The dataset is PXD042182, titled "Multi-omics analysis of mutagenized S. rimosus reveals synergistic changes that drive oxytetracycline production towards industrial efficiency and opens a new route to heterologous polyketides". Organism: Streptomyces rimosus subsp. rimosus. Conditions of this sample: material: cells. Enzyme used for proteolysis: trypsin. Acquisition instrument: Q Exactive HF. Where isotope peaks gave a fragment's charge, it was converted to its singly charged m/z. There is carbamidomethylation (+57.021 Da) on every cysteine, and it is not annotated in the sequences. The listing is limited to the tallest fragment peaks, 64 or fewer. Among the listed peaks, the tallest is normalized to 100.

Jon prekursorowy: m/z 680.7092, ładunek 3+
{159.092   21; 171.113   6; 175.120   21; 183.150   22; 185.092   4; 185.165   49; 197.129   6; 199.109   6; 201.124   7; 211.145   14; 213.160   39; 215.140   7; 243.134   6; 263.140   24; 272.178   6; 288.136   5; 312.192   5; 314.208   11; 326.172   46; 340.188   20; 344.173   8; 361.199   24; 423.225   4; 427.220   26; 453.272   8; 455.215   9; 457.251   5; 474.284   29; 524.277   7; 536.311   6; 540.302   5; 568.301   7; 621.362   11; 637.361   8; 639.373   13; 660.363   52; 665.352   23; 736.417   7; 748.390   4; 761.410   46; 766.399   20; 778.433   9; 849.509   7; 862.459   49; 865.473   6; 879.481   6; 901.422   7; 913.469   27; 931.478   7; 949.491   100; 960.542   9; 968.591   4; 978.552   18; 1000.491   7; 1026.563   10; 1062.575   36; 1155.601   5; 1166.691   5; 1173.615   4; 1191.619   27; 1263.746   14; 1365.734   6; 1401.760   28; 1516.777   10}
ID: LVTPIDPLEISTTWIWR
Confidence: 99%
Other possibilities: none in contention
Molecular formula: C97H150N22O26
Intensity explained: 81%
Backbone bonds with an ion: 13 of 16
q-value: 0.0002
Source protein: Aldose 1-epimerase (SRIMR7_20785, A0ABY3Z3Q1)
Protein's organism: Streptomyces rimosus
Neutral mass: 2039.106 Da
Peaks accounted for: 159.092 [imm. W], 171.113 [TP-28 internal], 175.120 [y1], 183.150 [PI-28 internal], 185.165 [a2], 199.109 [TP internal], 201.124 [VT internal], 211.145 [PI internal], 213.160 [b2], 215.140 [LE-28 internal], 243.134 [LE internal], 288.136 [TW internal], 312.192 [TPI internal], 314.208 [b3], 326.172 [PID internal], 340.188 [PLE internal], 344.173 [y2-17], 361.199 [y2], 423.225 [PIDP internal], 427.220 [TPID internal], 453.272 [PLEI internal], 455.215 [DPLE internal], 474.284 [y3], 536.311 [PIDPL internal], 540.302 [PLEIS internal], 621.362 [b6-18], 639.373 [b6], 660.363 [y4], 665.352 [PIDPLE internal], 761.410 [y5], 849.509 [b8], 862.459 [y6], 931.478 [y7-18], 949.491 [y7], 960.542 [b9-18], 978.552 [b9], 1062.575 [y8], 1173.615 [y9-18], 1191.619 [y9], 1401.760 [y11], 1516.777 [y12]